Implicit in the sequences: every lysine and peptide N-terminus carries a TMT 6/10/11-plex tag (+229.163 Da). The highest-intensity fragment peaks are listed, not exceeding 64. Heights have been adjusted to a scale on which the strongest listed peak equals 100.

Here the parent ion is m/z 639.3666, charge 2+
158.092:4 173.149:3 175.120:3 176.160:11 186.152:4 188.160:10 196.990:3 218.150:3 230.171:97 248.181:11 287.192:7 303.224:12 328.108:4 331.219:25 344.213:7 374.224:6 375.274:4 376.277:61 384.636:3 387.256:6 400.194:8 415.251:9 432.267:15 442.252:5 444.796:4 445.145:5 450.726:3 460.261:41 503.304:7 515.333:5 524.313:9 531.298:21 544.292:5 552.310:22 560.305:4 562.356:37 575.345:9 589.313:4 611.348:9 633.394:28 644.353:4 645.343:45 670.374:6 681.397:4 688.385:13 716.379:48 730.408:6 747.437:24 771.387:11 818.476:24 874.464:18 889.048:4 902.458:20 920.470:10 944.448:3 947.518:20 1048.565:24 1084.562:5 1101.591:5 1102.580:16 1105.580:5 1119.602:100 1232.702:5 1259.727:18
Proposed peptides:
- TEANAWK - 0.99
Modifications: only the fixed ones
Calculated mass: 1276.7181 Da
Share of listed intensity explained: 59%
Cleavages seen: 6 of 6
Taxon: Streptomyces avidinii
Measured neutral mass: 1276.719 Da
Specificity: one end was not made by the enzyme
Fragment ions:
ion	m/z
y1 +K	376.277
y2 +W	562.356
y3 +A	633.394
y4 +N	747.437
y4++	374.224
y5 +A	818.476
y6 +E	947.518
b1 +T	331.219
b2 +E	460.261
b3 +A	531.298
b4 +N	645.343
b5 +A	716.379
b6 +W	902.458
y4-NH3	730.408
b2-H2O	442.252
a1	303.224
a2	432.267
a3	503.304
a5	688.385
a6	874.464
tag ion	230.171

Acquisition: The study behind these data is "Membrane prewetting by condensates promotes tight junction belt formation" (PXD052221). The material is from Canis lupus familiaris. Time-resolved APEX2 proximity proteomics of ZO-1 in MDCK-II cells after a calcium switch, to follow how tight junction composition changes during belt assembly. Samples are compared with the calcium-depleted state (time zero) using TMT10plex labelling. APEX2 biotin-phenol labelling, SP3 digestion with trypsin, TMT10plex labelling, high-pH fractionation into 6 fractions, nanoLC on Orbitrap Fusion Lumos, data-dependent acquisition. Sample details: strain: MDCK-II. The proteins were cleaved with trypsin. Mass spectrometer: Orbitrap Fusion Lumos.